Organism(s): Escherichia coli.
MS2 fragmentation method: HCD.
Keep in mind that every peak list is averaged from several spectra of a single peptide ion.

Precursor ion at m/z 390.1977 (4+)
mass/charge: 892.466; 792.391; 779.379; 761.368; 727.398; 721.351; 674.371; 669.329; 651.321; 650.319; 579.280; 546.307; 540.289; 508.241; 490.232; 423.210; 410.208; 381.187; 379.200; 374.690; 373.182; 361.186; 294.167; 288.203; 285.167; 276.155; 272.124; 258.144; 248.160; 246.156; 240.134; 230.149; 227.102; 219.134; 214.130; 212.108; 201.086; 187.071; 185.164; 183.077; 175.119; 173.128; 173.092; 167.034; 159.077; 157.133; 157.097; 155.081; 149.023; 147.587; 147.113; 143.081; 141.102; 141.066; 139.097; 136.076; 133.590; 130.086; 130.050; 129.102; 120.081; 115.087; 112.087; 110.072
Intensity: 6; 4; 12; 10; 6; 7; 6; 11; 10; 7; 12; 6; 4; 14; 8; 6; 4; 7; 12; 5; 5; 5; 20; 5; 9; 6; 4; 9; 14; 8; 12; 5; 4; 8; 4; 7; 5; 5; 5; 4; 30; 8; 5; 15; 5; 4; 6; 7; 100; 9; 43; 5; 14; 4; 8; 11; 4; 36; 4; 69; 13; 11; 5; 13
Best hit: GRAPTGEPAAAAEMTK
Match probability: 0.99
Modified residues: none; Theoretical neutral mass: 1556.7617 Da; Bond coverage: 12 of 15; Protein's organism: Escherichia coli; Stretches of unproven order: G1-R2, P4-G6
Annotation:
* 112.087 = imm R-17
* 129.102 = y1-18
* 130.086 = y1-17
* 147.113 = y1
* 214.130 = b2
* 230.149 = y2-18
* 240.134 = internal PAA
* 248.160 = y2
* 272.124 = internal AAE
* 285.167 = b3
* 361.186 = y3-18
* 374.690 = b8-18^2+
* 379.200 = y3
* 410.208 = b9-18^2+
* 490.232 = y4-18
* 508.241 = y4
* 540.289 = b6
* 579.280 = y5
* 650.319 = y6
* 651.321 = b7-18
* 669.329 = b7
* 721.351 = y7
* 779.379 = p^2+
* 792.391 = y8